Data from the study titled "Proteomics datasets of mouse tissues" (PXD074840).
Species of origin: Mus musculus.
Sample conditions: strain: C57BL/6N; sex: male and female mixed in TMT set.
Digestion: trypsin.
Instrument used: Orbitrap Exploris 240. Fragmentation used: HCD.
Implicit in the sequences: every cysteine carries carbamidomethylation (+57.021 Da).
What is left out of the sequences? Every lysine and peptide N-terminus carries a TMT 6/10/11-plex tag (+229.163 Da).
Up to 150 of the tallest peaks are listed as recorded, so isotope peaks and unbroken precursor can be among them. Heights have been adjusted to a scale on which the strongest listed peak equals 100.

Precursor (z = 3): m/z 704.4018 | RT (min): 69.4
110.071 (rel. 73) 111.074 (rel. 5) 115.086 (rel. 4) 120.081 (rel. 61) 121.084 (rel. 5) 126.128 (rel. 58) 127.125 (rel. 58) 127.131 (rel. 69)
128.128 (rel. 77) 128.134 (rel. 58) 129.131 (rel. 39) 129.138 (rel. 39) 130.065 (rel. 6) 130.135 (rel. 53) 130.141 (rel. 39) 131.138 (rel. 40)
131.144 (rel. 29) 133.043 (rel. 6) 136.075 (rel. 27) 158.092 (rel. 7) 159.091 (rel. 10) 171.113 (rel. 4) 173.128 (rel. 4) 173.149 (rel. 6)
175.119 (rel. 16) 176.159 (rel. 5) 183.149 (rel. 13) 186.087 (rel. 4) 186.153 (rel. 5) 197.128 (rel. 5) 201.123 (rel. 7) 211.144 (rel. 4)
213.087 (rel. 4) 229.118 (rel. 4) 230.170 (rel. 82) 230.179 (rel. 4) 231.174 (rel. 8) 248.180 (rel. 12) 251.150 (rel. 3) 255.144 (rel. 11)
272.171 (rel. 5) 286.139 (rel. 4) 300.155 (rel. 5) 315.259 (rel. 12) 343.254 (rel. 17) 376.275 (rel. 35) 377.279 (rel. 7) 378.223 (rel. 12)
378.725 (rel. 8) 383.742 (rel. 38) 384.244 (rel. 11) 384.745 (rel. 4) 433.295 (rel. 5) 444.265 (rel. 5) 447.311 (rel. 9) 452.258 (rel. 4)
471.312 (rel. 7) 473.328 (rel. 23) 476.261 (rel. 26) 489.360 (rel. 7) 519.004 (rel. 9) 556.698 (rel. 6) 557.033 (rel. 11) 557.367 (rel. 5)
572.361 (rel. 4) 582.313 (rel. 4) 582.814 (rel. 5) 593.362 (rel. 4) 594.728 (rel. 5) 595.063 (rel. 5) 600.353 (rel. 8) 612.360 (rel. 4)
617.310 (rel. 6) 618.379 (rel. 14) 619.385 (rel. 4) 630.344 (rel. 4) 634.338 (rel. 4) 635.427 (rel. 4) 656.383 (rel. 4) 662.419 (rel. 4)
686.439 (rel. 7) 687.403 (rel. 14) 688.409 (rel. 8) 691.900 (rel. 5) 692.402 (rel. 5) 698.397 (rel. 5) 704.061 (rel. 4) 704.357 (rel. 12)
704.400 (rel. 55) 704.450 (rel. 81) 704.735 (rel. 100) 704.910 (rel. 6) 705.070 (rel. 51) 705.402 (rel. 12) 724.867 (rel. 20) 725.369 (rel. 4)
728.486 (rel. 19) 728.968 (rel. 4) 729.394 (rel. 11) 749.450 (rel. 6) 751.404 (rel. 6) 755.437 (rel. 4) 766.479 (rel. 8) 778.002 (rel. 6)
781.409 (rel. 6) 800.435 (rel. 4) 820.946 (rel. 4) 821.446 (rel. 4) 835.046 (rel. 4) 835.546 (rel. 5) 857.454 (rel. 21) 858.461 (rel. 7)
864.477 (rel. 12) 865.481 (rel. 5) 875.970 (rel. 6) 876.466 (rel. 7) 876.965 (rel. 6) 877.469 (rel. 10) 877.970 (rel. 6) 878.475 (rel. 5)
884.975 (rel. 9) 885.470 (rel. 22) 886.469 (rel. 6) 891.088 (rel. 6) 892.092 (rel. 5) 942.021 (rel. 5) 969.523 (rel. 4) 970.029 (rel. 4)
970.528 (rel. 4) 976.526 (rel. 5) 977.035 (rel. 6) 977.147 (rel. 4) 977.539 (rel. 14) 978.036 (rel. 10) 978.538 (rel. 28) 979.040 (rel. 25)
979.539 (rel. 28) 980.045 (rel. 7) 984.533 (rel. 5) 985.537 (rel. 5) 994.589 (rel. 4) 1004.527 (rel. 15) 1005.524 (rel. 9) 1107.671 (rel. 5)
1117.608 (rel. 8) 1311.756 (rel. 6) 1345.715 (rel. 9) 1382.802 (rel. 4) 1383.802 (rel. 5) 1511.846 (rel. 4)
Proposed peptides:
1. IQEEAGFLIDSFRK [secure, 99%]
Mods: only the fixed ones
Formula: C91[13C]8H157N21[15N]2O27
Error: +0.3 ppm
Matched intensity: 60%
Neutral mass: 2110.184 Da
Order not fixed by the main ion series: I9-D10, S11-R13
Peak annotations:
| m/z | ion |
|---|---|
| 376.275 | y1 |
| 766.479 | y4 |
| 383.742 | y4^2 |
| 994.589 | y6 |
| 1107.671 | y7 |
| 1311.756 | y9 |
| 656.383 | y9^2 |
| 1382.802 | y10 |
| 691.900 | y10^2 |
| 1511.846 | y11 |
| 820.946 | y12^2 |
| 884.975 | y13^2 |
| 343.254 | b1 |
| 471.312 | b2 |
| 600.353 | b3 |
| 729.394 | b4 |
| 800.435 | b5 |
| 857.454 | b6 |
| 1004.527 | b7 |
| 1117.608 | b8 |
| 1345.715 | b10 |
| 662.419 | y3-NH3 |
| 749.450 | y4-NH3 |
| 864.477 | y5-NH3 |
| 875.970 | y13-H2O^2 |
| 315.259 | a1 |
| 572.361 | a3 |
| 976.526 | a7 |
| 698.397 | precursor-H2O^3 |
| 704.400 | precursor^3 |
| 120.081 | imm. F |
| 230.170 | tag ion |
| 126.128 | tag reporter |
| 127.125 | tag reporter |
| 127.131 | tag reporter |
| 128.128 | tag reporter |
| 128.134 | tag reporter |
| 129.131 | tag reporter |
| 129.138 | tag reporter |
| 130.135 | tag reporter |
| 130.141 | tag reporter |
| 131.138 | tag reporter |
| 131.144 | tag reporter |
| 121.084 | imm. F+i |
| 231.174 | tag ion+i |
| 377.279 | y1+i |
| 384.244 | y4^2+i |
| 384.745 | y4^2+2i |
| 692.402 | y10^2+i |
| 704.735 | precursor^3+i |
| 705.070 | precursor^3+2i |
| 705.402 | precursor^3+3i |
| 821.446 | y12^2+i |
| 858.461 | b6+i |
| 865.481 | y5-NH3+i |
| 876.466 | y13-H2O^2+i |
| 876.965 | y13-H2O^2+2i |
| 877.469 | y13-H2O^2+3i |
| 1005.524 | b7+i |
| 1383.802 | y10+i |